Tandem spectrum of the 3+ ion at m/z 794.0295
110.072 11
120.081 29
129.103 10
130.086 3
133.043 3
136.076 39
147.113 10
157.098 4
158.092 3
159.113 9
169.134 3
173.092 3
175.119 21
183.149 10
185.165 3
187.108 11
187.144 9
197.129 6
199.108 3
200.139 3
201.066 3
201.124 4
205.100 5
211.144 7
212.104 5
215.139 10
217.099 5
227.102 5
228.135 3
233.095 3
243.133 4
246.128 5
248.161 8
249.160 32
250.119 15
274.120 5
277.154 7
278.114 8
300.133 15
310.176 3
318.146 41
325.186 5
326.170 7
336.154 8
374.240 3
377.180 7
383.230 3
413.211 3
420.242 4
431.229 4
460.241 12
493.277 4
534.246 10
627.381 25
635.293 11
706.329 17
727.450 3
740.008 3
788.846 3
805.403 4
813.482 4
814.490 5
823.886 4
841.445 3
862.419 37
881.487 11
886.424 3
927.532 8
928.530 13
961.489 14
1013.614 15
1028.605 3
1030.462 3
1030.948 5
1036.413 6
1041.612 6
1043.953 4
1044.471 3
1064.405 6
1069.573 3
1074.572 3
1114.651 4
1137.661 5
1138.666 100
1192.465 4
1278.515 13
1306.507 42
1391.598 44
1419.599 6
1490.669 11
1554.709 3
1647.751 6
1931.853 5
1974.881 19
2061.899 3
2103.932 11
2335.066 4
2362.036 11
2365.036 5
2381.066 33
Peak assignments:
175.119: y1
534.246: y5
635.293: y6
706.329: y7
805.403: y8
862.419: y9
961.489: y10
1074.572: y11
1554.709: y15
2103.932: y19
277.154: b2
1064.405: b8
1192.465: b9
1306.507: b10
1419.599: b11
1974.881: b18
158.092: y1-NH3
1043.953: y19-NH3++
249.160: a2
1036.413: a8
1278.515: a10
1391.598: a11
228.135: GVA internal
120.081: imm F
133.043: imm C(cam)
136.076: imm Y
Peptide call: YIEC(cam)FIAEQNLVGVATGAAC(cam)R and a calcium ion in place of two protons (+37.947 Da), position not fixed by the fragments
Reliability: fairly confident, 90%
Measured neutral mass: 2379.067 Da

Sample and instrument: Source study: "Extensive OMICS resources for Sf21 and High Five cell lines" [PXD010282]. Species listed for the study: Spodoptera frugiperda and Trichoplusia ni. Proteolytic enzyme: trypsin. Fragments with a clear isotope pattern were recalculated as singly charged ions.